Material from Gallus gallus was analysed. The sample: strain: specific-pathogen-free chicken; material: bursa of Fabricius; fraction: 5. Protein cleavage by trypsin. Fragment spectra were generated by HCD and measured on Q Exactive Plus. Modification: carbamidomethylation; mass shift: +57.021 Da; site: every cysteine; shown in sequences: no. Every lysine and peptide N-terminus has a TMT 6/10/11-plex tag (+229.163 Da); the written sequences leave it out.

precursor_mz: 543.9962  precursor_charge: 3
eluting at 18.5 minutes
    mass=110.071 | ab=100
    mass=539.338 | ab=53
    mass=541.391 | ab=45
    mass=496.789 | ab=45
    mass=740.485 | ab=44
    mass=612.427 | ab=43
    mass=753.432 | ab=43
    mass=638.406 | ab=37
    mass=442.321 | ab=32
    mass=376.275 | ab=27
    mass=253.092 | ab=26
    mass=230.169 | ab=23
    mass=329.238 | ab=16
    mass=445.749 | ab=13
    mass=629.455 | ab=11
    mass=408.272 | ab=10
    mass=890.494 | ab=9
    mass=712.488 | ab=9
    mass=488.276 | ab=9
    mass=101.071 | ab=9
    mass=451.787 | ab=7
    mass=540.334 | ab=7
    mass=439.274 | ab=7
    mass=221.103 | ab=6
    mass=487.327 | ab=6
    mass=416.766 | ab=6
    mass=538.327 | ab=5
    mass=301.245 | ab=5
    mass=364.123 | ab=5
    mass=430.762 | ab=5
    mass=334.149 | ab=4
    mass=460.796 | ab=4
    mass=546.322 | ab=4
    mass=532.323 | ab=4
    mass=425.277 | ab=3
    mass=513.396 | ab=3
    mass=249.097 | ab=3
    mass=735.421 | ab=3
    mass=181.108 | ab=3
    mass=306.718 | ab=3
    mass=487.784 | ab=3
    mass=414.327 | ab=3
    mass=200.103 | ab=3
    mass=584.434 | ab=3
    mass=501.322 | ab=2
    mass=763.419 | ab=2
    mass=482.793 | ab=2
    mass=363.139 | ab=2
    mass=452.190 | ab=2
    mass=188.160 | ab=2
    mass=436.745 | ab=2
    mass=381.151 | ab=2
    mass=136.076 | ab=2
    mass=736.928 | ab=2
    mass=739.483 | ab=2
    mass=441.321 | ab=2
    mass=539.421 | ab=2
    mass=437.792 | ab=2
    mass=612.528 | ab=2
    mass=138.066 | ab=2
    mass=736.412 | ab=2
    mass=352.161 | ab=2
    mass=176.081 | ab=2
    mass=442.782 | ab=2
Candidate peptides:
#1 VLVAQHDVYK, almost certain, 99%
Modifications: only the fixed ones; Calculated monoisotopic mass: 1628.9656 Da; Precursor neutral mass: 1628.967 Da
Annotation: 101.07 (immonium Q) | 110.07 (immonium H) | 136.08 (immonium Y) | 200.10 (int(AQ)) | 230.17 (tag ion) | 253.09 (int(HD)) | 301.25 (a1) | 329.24 (b1) | 352.16 (int(HDV)) | 376.28 (y1) | 381.15 (int(QHD)) | 414.33 (a2) | 430.76 (b6-NH3 2+) | 436.75 (y5-H2O 2+) | 439.27 (b6 2+) | 442.32 (b2) | 445.75 (y5 2+) | 452.19 (int(AQHD)) | 487.78 (b7-H2O 2+) | 488.28 (b7-NH3 2+) | 496.79 (b7 2+) | 513.40 (a3) | 539.34 (y2) | 541.39 (b3) | 546.32 (b8 2+) | 584.43 (a4) | 612.43 (b4) | 638.41 (y3) | 712.49 (a5) | 735.42 (y4-H2O) | 736.41 (y4-NH3) | 740.49 (b5) | 753.43 (y4) | 890.49 (y5)